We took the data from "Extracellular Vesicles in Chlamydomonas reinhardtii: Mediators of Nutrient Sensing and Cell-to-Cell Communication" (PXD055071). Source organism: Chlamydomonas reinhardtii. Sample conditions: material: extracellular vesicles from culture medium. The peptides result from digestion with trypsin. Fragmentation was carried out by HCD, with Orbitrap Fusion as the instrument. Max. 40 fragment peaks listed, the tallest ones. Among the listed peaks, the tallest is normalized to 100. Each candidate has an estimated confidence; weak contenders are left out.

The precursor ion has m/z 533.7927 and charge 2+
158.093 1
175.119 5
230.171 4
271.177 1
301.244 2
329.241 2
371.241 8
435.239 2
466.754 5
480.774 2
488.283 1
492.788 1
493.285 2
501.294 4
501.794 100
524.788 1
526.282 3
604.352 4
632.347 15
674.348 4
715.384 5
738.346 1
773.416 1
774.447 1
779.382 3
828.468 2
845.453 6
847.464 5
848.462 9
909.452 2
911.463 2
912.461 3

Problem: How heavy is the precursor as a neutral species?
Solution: It is 1065.571 Da, since (m/z − 1.00728) × 2 gives that value.

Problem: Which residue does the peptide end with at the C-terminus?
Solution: Arginine, symbol R.

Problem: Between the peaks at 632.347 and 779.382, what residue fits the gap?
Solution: The match is methionine (M) with oxidation: gap 147.035, residue mass 147.035.

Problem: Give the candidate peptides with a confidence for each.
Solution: [+229.1629]-VTSDM[+15.9949]LR
How sure: confident, 99%
Other contenders: none

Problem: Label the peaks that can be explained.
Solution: 158.093 (y1-NH3); 175.119 (y1); 230.171 (cleaved tag); 271.177 (y2-NH3); 301.244 (a1); 329.241 (b1); 371.241 (y3-CH4SO); 435.239 (y3); 501.794 (precursor-CH4SO++); 524.788 (precursor-H2O++); 604.352 (a4); 632.347 (b4); 674.348 (y6-CH4SO); 715.384 (b5-CH4SO); 738.346 (y6); 779.382 (b5); 828.468 (b6-CH4SO)